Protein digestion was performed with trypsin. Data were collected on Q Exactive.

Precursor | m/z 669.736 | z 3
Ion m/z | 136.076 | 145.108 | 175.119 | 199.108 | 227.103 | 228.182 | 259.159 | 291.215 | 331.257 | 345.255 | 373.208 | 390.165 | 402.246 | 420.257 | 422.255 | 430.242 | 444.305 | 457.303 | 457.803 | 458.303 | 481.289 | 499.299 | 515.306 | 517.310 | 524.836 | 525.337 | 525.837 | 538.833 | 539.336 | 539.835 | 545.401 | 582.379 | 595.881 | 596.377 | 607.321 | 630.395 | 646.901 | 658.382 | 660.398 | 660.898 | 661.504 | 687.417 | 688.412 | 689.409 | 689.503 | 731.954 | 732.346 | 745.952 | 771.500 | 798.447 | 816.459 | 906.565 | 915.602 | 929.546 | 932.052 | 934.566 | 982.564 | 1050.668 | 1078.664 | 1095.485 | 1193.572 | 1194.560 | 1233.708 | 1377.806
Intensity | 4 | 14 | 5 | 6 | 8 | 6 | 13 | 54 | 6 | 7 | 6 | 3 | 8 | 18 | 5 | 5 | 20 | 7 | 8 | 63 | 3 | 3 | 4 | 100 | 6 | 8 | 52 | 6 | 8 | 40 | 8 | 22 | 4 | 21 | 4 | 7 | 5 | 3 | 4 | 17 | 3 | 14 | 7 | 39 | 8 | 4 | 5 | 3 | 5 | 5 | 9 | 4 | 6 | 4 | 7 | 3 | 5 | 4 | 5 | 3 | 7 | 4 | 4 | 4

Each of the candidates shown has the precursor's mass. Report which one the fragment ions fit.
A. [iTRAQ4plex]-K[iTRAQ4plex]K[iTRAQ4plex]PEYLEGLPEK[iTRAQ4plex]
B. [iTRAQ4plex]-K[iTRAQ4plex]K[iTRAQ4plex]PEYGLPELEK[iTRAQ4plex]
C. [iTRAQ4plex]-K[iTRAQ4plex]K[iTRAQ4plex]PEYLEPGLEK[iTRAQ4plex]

Answer: A
Compare the matched b and y ions: 19 for A, 9 for B and 13 for C.

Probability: 99%
Annotation: 136.076 Y immonium | 145.108 intact tag | 199.108 int PE-CO | 227.103 int PE | 259.159 y3++ | 291.215 y1 | 345.255 b2++ | 390.165 int PEY | 402.246 y2-H2O | 420.257 y2 | 458.303 b4++ | 499.299 y3-H2O | 517.310 y3 | 539.835 b5++ | 596.377 b6++ | 630.395 y4 | 660.898 b7++ | 661.504 a2 | 687.417 y5 | 689.409 b8++ | 689.503 b2 | 745.952 b9++ | 798.447 y6-H2O | 816.459 y6 | 915.602 b4 | 929.546 y7 | 1050.668 a5 | 1078.664 b5 | 1377.806 b8